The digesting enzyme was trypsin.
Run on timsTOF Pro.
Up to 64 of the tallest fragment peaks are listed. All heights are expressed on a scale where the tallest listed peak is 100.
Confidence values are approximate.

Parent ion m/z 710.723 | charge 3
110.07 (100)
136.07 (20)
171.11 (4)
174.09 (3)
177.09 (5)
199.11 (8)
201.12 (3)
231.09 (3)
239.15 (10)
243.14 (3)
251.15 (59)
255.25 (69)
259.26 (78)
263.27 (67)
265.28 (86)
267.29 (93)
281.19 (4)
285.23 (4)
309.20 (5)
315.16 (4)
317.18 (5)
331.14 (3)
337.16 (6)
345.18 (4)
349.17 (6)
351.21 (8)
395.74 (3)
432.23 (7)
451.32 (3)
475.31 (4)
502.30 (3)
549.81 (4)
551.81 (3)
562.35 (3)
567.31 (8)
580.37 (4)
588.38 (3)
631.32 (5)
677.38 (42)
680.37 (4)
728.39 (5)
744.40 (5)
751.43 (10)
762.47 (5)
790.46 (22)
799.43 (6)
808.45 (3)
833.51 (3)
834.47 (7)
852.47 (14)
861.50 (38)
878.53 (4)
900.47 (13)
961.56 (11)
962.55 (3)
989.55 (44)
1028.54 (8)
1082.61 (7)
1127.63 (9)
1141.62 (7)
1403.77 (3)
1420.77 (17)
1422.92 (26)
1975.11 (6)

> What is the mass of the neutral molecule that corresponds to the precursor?
Mass (neutral) 2129.147 Da, computed as (m/z − 1.00728) × 3.

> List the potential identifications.
(+304.21)-FDIATHLQTAPELVDR (99%)

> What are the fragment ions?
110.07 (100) [immonium H]
136.07 (20) [?]
171.11 (4) [?]
174.09 (3) [?]
177.09 (5) [?]
199.11 (8) [?]
201.12 (3) [?]
231.09 (3) [?]
239.15 (10) [?]
243.14 (3) [y4-NH3^2+]
251.15 (59) [?]
255.25 (69) [?]
259.26 (78) [?]
263.27 (67) [?]
265.28 (86) [?]
267.29 (93) [?]
281.19 (4) [?]
285.23 (4) [?]
309.20 (5) [?]
315.16 (4) [?]
317.18 (5) [?]
331.14 (3) [?]
337.16 (6) [?]
345.18 (4) [?]
349.17 (6) [?]
351.21 (8) [?]
395.74 (3) [?]
432.23 (7) [?]
451.32 (3) [?]
475.31 (4) [?]
502.30 (3) [y4]
549.81 (4) [?]
551.81 (3) [b7^2+]
562.35 (3) [?]
567.31 (8) [b2]
580.37 (4) [?]
588.38 (3) [?]
631.32 (5) [y11-NH3^2+]
677.38 (42) [?]
680.37 (4) [?]
728.39 (5) [y6]
744.40 (5) [?]
751.43 (10) [b4]
762.47 (5) [?]
790.46 (22) [?]
799.43 (6) [y7]
808.45 (3) [?]
833.51 (3) [?]
834.47 (7) [b5-H2O]
852.47 (14) [b5]
861.50 (38) [?]
878.53 (4) [?]
900.47 (13) [y8]
961.56 (11) [?]
962.55 (3) [?]
989.55 (44) [?]
1028.54 (8) [y9]
1082.61 (7) [?]
1127.63 (9) [?]
1141.62 (7) [y10]
1403.77 (3) [?]
1420.77 (17) [?]
1422.92 (26) [?]
1975.11 (6) [?]

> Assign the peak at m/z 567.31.
For m/z 567.31, the assignment is b2: the first 2 residues (FD), charge 1+.

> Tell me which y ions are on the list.
y4, y6, y7, y8, y9 and y10.